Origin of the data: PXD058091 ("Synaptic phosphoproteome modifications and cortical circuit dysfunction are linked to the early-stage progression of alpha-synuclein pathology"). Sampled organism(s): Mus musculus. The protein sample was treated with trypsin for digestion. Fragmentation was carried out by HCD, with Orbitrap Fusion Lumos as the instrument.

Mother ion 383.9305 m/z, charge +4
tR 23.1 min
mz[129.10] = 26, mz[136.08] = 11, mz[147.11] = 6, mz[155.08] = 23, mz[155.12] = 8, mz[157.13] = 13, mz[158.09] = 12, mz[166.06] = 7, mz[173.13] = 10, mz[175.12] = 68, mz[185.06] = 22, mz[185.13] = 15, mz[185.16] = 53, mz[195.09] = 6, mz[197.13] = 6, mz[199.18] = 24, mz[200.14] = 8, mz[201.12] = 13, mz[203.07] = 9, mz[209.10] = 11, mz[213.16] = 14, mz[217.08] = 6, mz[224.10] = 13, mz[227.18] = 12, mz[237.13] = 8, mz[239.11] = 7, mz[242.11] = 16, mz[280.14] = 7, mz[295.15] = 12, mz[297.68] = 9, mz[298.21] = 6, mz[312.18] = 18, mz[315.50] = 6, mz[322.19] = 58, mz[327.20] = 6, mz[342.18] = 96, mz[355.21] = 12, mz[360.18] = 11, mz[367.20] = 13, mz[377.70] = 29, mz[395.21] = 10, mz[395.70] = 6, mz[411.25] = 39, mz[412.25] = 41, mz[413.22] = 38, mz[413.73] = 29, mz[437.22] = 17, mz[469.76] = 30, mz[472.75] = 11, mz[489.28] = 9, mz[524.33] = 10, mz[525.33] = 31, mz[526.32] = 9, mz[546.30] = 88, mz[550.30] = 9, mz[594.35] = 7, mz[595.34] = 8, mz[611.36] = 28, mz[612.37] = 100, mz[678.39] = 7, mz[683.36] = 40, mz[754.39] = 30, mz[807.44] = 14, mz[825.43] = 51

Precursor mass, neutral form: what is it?
A neutral mass of 1531.693 Da follows from (m/z − 1.00728) × 4.

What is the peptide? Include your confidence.
* DDEGATHEKLDFR: firm, 99%

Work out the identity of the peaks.
175.12 = y1 | 322.19 = y2 | 437.22 = y3 | 550.30 = y4 | 678.39 = y5 | 807.44 = y6 | 472.75 = y7++ | 315.50 = y7+++ | 158.09 = y1-NH3 | 203.07 = a2
Likely co-fragmented peptide: VLIAAHGNSLR, 3+, precursor 384.23. Ions: 213.16 = b2 | 489.28 = y4 | 546.30 = y5 | 683.36 = y6 | 754.39 = y7 | 825.43 = y8